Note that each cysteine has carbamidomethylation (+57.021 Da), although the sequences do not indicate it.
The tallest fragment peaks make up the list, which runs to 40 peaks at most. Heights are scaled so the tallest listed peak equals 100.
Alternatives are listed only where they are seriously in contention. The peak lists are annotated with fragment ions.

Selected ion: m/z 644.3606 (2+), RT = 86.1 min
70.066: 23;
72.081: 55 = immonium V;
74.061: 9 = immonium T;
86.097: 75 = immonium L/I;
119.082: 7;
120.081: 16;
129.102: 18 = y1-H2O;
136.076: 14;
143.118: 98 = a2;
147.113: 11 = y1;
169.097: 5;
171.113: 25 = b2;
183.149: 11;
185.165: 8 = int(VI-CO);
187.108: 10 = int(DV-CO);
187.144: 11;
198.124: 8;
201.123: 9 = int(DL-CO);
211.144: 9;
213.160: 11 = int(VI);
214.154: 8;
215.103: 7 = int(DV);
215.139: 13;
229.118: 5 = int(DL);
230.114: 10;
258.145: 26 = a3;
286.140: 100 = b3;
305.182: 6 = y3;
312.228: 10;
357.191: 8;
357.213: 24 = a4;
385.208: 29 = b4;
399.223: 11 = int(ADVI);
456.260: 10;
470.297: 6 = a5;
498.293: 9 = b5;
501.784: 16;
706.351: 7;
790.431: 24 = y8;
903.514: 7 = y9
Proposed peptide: VADVIGSDLLGTK
Probability: 0.99
Precursor mass error: -1.2 ppm
Intensity explained: 76%
Species: Cryptococcus neoformans
Neutral mass: 1286.707 Da
Order not shown by the fragments: V1-A2, G6-L10, G11-T12

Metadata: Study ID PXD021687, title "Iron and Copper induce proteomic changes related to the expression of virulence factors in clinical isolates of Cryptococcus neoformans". Taxon: Cryptococcus neoformans VNI. The sample: strain: clinical isolate 2807 (VNI); material: cytoplasmic protein extract of yeast cells; medium: minimal medium. Proteolysis: trypsin. The instrument in this experiment was Q Exactive HF.